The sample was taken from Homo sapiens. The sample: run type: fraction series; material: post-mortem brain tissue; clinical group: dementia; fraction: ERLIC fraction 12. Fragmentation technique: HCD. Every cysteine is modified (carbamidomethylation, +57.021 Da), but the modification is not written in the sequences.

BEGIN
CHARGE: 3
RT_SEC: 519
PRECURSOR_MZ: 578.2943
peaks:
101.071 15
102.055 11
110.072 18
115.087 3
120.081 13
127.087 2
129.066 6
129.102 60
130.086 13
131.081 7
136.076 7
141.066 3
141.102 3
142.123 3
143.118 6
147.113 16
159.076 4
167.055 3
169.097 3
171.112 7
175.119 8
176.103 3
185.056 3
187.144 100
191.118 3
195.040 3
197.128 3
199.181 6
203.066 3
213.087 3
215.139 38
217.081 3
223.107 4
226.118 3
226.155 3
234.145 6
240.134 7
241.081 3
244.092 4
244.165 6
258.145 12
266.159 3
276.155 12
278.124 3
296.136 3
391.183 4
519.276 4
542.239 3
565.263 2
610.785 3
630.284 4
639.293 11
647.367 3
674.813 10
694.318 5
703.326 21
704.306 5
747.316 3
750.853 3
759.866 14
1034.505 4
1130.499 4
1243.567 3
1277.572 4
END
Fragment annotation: {"147.113": "y1", "276.155": "y2", "391.183": "y3", "519.276": "y4", "647.367": "y5", "1034.505": "y8", "610.785": "y10^2", "1277.572": "y11", "639.293": "y11^2", "674.813": "y12^2", "703.326": "y13^2", "759.866": "y14^2", "215.139": "b2", "129.102": "y1-H2O", "130.086": "y1-NH3", "258.145": "y2-H2O", "630.284": "y11-H2O^2", "694.318": "y13-H2O^2", "197.128": "b2-H2O", "187.144": "a2", "101.071": "internal GA-CO", "129.066": "internal GA", "143.118": "internal LG-CO", "171.112": "internal LG", "244.092": "internal GGE", "102.055": "imm E"}
Peptide call: TLLGAGGEEEEKKDEK (high, 99%)
Mods: none
Molecular formula: C72H121N19O30
Precursor error: +4.8 ppm
Explained intensity: 70%
Backbone bonds with an ion: 11 of 15
From protein: Plasma membrane calcium-transporting ATPase 1 (ATP2B1, P20020)